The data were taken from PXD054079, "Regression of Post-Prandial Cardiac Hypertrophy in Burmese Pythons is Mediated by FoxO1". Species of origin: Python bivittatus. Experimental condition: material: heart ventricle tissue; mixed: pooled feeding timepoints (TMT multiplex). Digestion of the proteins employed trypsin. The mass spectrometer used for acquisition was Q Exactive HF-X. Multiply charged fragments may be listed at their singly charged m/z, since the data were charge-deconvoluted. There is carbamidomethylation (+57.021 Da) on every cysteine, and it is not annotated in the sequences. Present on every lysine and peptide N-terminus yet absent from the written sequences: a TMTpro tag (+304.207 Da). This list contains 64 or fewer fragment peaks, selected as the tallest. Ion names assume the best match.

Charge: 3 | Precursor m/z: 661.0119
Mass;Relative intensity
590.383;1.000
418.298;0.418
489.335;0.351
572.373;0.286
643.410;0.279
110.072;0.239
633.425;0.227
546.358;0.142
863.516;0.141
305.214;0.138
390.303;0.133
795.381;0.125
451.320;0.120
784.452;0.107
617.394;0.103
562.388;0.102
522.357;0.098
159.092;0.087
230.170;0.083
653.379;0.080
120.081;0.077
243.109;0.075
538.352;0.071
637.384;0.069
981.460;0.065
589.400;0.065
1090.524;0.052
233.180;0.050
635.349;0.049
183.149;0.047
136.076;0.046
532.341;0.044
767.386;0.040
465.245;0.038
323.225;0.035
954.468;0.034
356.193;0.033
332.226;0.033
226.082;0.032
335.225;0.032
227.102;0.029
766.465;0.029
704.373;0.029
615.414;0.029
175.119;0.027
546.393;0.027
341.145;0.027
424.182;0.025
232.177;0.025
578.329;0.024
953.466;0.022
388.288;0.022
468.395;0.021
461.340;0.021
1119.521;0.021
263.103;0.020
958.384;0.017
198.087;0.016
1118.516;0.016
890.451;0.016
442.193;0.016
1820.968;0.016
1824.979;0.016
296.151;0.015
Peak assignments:
y1 +K 451.320
y2 +S 538.352
y3 +D 653.379
y4 +I 766.465
y5 +P 863.516
b1 +C 465.245
b2 +L 578.329
b3 +G 635.349
b4 +C 795.381
b5 +W 981.460
b6 +H 1118.516
a4 767.386
a5 953.466
a6 1090.524
imm(H) 110.072
imm(W) 159.092
intact tag 305.214
b6 M+1 1119.521
Suggested sequence: CLGCWHPIDSK (near certain)
Chemical formula: C75[13C]14H139N19[15N]4O23S2
Bonds covered: 10 of 10
Source protein: Kininogen-1-like (LOC112542793, A0A9F5JC41)
Taxon: Python bivittatus
Precursor neutral mass: 1980.014 Da
Stretches of unproven order: none